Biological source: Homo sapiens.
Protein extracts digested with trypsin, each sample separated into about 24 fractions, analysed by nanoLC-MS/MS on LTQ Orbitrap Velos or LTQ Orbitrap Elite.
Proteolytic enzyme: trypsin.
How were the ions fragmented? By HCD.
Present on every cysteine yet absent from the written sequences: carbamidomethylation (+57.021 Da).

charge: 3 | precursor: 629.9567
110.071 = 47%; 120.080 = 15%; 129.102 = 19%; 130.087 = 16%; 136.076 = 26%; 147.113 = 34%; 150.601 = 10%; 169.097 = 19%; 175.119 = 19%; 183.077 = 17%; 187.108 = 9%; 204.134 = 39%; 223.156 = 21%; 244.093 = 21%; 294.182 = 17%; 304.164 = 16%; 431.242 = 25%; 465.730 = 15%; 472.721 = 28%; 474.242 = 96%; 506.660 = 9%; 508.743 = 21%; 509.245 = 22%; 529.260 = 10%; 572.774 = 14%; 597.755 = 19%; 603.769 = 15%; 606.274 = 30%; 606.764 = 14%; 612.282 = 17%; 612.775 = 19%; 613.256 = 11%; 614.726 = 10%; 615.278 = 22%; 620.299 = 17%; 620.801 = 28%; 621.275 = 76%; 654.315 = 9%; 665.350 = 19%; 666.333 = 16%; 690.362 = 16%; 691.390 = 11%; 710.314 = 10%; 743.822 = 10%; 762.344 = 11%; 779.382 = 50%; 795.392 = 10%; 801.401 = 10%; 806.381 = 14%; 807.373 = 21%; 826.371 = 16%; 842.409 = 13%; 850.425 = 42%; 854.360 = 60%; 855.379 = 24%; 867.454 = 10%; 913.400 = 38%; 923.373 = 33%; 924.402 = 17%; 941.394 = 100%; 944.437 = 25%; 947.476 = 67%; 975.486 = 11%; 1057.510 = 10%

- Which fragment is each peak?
  110.071  imm. H
120.080  imm. F
129.102  y1-H2O
130.087  y1-NH3
136.076  imm. Y
147.113  y1
169.097  internal-PA
294.182  y2
431.242  y3
465.730  y8-NH3++
474.242  y8++
509.245  y9-NH3++
665.350  y5
710.314  b6
779.382  y6
826.371  a8
850.425  y7
854.360  b8
913.400  a9
941.394  b9
944.437  precursor++
947.476  y8

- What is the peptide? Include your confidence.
  SERYSSSGSPANSFHFK, probability 99%

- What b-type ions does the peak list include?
  b6, b8 and b9.

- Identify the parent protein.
  Eukaryotic elongation factor 2 kinase (EEF2K, O00418), residues 66 to 82.